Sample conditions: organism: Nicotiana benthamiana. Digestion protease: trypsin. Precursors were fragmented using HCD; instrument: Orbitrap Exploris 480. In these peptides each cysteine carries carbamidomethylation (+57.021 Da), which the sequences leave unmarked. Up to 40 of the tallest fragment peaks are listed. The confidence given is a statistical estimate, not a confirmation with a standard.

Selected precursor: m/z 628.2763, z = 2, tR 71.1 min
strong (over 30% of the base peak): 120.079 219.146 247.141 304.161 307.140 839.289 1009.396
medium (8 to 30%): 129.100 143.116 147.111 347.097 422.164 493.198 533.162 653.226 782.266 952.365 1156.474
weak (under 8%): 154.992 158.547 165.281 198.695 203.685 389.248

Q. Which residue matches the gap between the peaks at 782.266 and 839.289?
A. The separation is 57.023, consistent with glycine (G) at residue mass 57.021.

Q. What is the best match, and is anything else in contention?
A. VFGIGECADCK (confidence 99%)

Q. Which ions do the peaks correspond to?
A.
120.079 immonium F
129.100 y1-H2O
147.111 y1
219.146 a2
247.141 b2
304.161 b3
307.140 y2
347.097 int. GEC
422.164 y3
493.198 y4
653.226 y5
782.266 y6
839.289 y7
952.365 y8
1009.396 y9
1156.474 y10

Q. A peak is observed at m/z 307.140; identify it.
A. That peak, m/z 307.140, is y2: the last 2 residues (CK), charge 1+.

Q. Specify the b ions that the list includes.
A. b2 and b3.

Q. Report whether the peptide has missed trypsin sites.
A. Missed cleavages: none.